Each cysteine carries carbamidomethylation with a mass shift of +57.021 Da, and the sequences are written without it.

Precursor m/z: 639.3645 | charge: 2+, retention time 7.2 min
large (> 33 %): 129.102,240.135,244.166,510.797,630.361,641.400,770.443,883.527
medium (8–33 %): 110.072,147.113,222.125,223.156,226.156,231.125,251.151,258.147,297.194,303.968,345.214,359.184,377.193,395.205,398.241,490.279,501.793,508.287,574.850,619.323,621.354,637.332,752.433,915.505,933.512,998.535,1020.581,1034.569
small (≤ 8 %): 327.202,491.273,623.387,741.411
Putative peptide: EKHIEPAKTPK, 0.99
Mods: none
Calculated mass: 1276.7139 Da
Share of listed intensity explained: 91%
Bond coverage: 8 of 10
Protein match: Triadin (Trdn, E9Q9K5)
Organism: Mus musculus
Precursor neutral mass: 1276.714 Da
Order not fixed by the main ion series: P6-K8
Fragment annotation:
110.072	H immonium
129.102	y1-H2O
147.113	y1
223.156	internal-HI-CO
226.156	y2-H2O
240.135	b2-H2O
244.166	y2
251.151	internal-HI
258.147	b2
297.194	internal-PAK
327.202	y3-H2O
345.214	y3
359.184	b6-NH3²⁺
377.193	b3-H2O
395.205	b3
398.241	internal-PAKT
490.279	b4-H2O
501.793	y9-H2O²⁺
508.287	b4
510.797	y9²⁺
574.850	y10²⁺
619.323	b5-H2O
623.387	y6-H2O
630.361	precursor-H2O²⁺
637.332	b5
641.400	y6
752.433	y7-H2O
770.443	y7
883.527	y8
915.505	b8-H2O
933.512	b8
1020.581	y9
1034.569	b9

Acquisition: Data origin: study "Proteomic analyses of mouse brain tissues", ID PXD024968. Source organism: Mus musculus. Enzyme used for proteolysis: trypsin. Fragment spectra were generated by HCD and measured on Q Exactive HF.